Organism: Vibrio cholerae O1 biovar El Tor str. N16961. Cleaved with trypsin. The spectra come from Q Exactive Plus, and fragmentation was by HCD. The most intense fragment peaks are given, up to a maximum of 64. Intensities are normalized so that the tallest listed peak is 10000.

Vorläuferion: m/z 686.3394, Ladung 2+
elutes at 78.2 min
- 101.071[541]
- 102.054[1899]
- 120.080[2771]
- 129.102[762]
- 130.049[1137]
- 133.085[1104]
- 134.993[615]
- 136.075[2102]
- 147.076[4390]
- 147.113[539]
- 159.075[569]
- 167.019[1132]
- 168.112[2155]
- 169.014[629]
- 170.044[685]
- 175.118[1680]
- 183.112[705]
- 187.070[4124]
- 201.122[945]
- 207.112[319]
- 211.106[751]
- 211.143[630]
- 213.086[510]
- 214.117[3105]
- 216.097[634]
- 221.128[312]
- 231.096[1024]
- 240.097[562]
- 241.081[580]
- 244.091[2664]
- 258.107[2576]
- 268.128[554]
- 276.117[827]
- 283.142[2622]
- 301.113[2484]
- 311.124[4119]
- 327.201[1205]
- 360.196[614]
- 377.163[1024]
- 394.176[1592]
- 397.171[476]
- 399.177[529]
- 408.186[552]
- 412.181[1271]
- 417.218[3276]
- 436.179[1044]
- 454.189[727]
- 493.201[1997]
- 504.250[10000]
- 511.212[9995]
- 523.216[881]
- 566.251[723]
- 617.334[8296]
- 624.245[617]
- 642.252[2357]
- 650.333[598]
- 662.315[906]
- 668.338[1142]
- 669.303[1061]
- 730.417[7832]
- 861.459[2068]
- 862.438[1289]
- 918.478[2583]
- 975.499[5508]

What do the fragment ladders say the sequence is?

Taking the precursor at m/z 686.3394 with its charge of 2+, we get a neutral mass of 1370.664 Da.

y series, read from the C-terminus, starting from water plus a proton (19.018):
y1 175.118: +156.100 = R
y3 360.196: +185.078 = tentatively A + N, or G + Q, order unknown
y4 417.218: +57.022 = G
y5 504.250: +87.032 = S
y6 617.334: +113.084 = L/I
y7 730.417: +113.083 = L/I
y8 861.459: +131.042 = M
y9 918.478: +57.019 = G
y10 975.499: +57.021 = G
Remaining mass between the last y ion and MH+: 396.17 = an unread stretch

Series: b; read from: N-terminus; start: a proton (1.007):
b 211.106: +210.099 = an unread stretch
b 268.128: +57.022 = G
b 397.171: +129.043 = E
b 454.189: +57.018 = G
b 511.212: +57.023 = G
b 642.252: +131.040 = M

Sequence with mass gaps: [210.099 Da]GEGGMLLSG[185.078 Da]R. L stands for leucine or isoleucine, which have the same mass.

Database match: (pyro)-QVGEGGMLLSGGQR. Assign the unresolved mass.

Gap 210.099 -> (pyro)-QV (210.100)
Gap 185.078 -> GQ (185.080)
Whole peptide: calculated 1370.661 Da, measured 1370.664.

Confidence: very strong, 99%
Marked peaks: [(101.071, "immonium Q"), (102.054, "immonium E"), (159.075, "int. GE-CO"), (175.118, "y1"), (183.112, "a2"), (187.070, "int. GE"), (201.122, "int. LS"), (211.106, "b2"), (244.091, "int. GEG"), (268.128, "b3"), (301.113, "int. GEGG"), (360.196, "y3"), (397.171, "b4"), (417.218, "y4"), (436.179, "b5-H2O"), (454.189, "b5"), (493.201, "b6-H2O"), (504.250, "y5"), (511.212, "b6"), (617.334, "y6"), (624.245, "b7-H2O"), (642.252, "b7"), (730.417, "y7"), (861.459, "y8"), (918.478, "y9"), (975.499, "y10")]